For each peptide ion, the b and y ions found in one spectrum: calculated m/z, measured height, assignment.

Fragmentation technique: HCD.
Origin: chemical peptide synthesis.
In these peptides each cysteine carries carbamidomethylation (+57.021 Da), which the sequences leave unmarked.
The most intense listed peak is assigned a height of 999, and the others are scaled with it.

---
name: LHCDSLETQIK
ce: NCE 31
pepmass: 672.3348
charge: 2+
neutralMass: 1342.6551
Mz: [147.113, 251.150, 260.197, 363.666, 388.255, 411.181, 428.187, 478.711, 489.303, 526.208, 613.240, 615.793, 618.346, 726.324, 731.430, 818.462, 855.367, 933.489, 956.414, 1084.473, 1093.519, 1197.557, 1230.578]
I: [134, 999, 119, 9, 41, 134, 12, 32, 174, 47, 41, 879, 78, 71, 39, 120, 126, 211, 45, 109, 958, 29, 13]
assignment: ["y1", "b2", "y2", "b6²⁺", "y3", "b3", "b7²⁺", "b8²⁺", "y4", "b4", "b5", "y10²⁺", "y5", "b6", "y6", "y7", "b7", "y8", "b8", "b9", "y9", "b10", "y10"]

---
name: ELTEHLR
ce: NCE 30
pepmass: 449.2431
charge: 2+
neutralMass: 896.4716
Mz: [175.119, 243.134, 277.656, 288.203, 328.180, 384.722, 425.262, 554.305, 655.352, 768.436]
I: [405, 141, 56, 261, 389, 127, 522, 387, 999, 52]
assignment: ["y1", "b2", "y4²⁺", "y2", "y5²⁺", "y6²⁺", "y3", "y4", "y5", "y6"]

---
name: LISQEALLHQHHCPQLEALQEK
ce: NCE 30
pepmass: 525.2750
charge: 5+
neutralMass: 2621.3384
Mz: [147.113, 227.175, 259.153, 276.155, 294.671, 314.207, 404.214, 415.735, 517.298, 523.265, 528.290, 555.616, 571.309, 585.618, 588.335, 598.302, 608.306, 623.313, 642.346, 661.007, 676.835, 679.011, 684.686, 704.378, 717.378, 727.701, 745.364, 770.387, 799.397, 809.394, 830.462, 832.920, 877.923, 896.949, 934.465, 991.007, 1018.013, 1053.531, 1055.573]
I: [91, 425, 63, 182, 44, 42, 227, 10, 365, 61, 76, 30, 66, 47, 999, 155, 31, 48, 35, 64, 120, 59, 92, 10, 373, 168, 39, 193, 69, 15, 119, 30, 48, 217, 32, 10, 40, 13, 73]
assignment: ["y1", "b2", "y4²⁺", "y2", "y5²⁺", "b3", "y3", "y7²⁺", "y4", "b13³⁺", "y9²⁺", "b14³⁺", "b5", "y14³⁺", "y5", "b15³⁺", "y10²⁺", "y15³⁺", "b6", "y16³⁺", "y11²⁺", "b17³⁺", "y17³⁺", "b12²⁺", "y6", "y18³⁺", "y12²⁺", "y19³⁺", "y20³⁺", "y13²⁺", "y7", "b14²⁺", "y14²⁺", "b15²⁺", "y15²⁺", "y16²⁺", "b17²⁺", "b18²⁺", "y9"]

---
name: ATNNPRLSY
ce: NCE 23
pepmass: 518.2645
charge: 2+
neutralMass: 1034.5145
Mz: [173.092, 182.081, 269.113, 287.135, 327.670, 375.201, 382.197, 384.212, 401.178, 427.728, 432.222, 482.746, 498.231, 538.298, 635.351, 654.332, 749.394, 767.416, 854.448, 863.437, 964.485]
I: [273, 365, 418, 52, 8, 10, 62, 13, 258, 144, 315, 195, 9, 38, 999, 69, 386, 161, 201, 635, 28]
assignment: ["b2", "y1", "y2", "b3", "b6²⁺", "y6²⁺", "y3", "b7²⁺", "b4", "b8²⁺", "y7²⁺", "y8²⁺", "b5", "y4", "y5", "b6", "y6", "b7", "b8", "y7", "y8"]

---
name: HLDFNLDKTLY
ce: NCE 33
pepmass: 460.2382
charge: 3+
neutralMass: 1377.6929
Mz: [182.081, 251.150, 295.165, 366.177, 513.246, 524.308, 627.289, 639.335, 855.400]
I: [999, 426, 67, 335, 393, 119, 363, 188, 144]
assignment: ["y1", "b2", "y2", "b3", "b4", "y4", "b5", "y5", "b7"]

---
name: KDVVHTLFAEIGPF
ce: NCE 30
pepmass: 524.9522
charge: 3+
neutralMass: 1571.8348
Mz: [166.086, 263.139, 320.160, 433.245, 470.766, 506.285, 562.287, 570.806, 579.325, 627.348, 655.859, 793.457, 1011.562, 1140.605]
I: [171, 999, 267, 43, 57, 147, 47, 442, 42, 48, 157, 45, 75, 270]
assignment: ["y1", "y2", "y3", "y4", "b8²⁺", "b9²⁺", "y5", "b10²⁺", "b5", "b11²⁺", "b12²⁺", "b7", "b9", "b10"]

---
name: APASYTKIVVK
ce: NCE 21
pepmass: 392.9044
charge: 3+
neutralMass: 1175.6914
Mz: [147.113, 169.097, 173.128, 229.670, 240.134, 246.181, 293.718, 345.250, 425.773, 458.334, 469.289, 504.808, 553.334, 586.429, 687.476, 719.372, 850.540, 937.572]
I: [75, 154, 6, 27, 8, 34, 12, 35, 61, 70, 158, 864, 999, 12, 43, 10, 41, 52]
assignment: ["y1", "b2", "y3²⁺", "y4²⁺", "b3", "y2", "y5²⁺", "y3", "y7²⁺", "y4", "y8²⁺", "y9²⁺", "y10²⁺", "y5", "y6", "b7", "y7", "y8"]

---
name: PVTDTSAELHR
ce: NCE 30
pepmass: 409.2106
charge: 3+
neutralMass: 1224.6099
Mz: [156.593, 175.119, 197.128, 213.135, 277.656, 298.176, 312.178, 313.174, 356.690, 407.214, 413.203, 425.262, 464.728, 514.251, 515.252, 526.256, 554.305, 564.786, 601.283, 625.342, 672.320, 712.374, 801.362, 813.421, 928.448, 1029.496]
I: [93, 473, 431, 211, 102, 134, 692, 277, 152, 393, 316, 929, 212, 163, 859, 15, 999, 222, 146, 709, 60, 452, 82, 354, 250, 53]
assignment: ["y2²⁺", "y1", "b2", "y3²⁺", "y4²⁺", "b3", "y2", "y5²⁺", "y6²⁺", "y7²⁺", "b4", "y3", "y8²⁺", "b5", "y9²⁺", "b10²⁺", "y4", "y10²⁺", "b6", "y5", "b7", "y6", "b8", "y7", "y8", "y9"]